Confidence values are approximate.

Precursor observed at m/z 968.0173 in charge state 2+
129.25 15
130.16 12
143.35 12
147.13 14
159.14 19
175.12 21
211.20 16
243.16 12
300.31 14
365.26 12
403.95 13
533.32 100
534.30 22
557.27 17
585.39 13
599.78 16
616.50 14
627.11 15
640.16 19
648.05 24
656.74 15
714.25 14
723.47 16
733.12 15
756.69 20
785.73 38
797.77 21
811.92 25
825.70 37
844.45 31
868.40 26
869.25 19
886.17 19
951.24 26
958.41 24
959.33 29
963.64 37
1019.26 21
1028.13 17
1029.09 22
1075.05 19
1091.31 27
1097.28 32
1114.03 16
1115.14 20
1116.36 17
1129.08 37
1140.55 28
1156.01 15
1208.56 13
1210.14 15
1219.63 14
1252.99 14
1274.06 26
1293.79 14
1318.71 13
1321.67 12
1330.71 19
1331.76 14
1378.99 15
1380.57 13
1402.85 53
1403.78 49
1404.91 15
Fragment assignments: 175.12 (y1), 533.32 (y4), 844.45 (y7), 557.27 (y9++), 1402.85 (b12), 1330.71 (y11-NH3), 959.33 (precursor-H2O++), 534.30 (y4 M+1), 1331.76 (y11-NH3 M+1), 1403.78 (b12 M+1)
Top candidate: VFNNISFLRPVDVQMR, 90%
Monoisotopic mass: 1934.0196 Da; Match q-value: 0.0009; Taxon: Mus musculus; Order not fixed by the main ion series: V1-F7, L8-R9, P10-D12, V13-M15

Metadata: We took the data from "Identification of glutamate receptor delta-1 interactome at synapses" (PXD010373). Sample from Mus musculus. Experimental condition: strain: Swiss; material: brain synaptic membrane fraction; time: postnatal day 15; extract: immunoprecipitation, on-bead tryptic digest. The digestion used trypsin. The mass spectrometer used was Orbitrap Fusion Lumos, with HCD as the fragmentation method. Fragment m/z values are accurate only to about 0.5.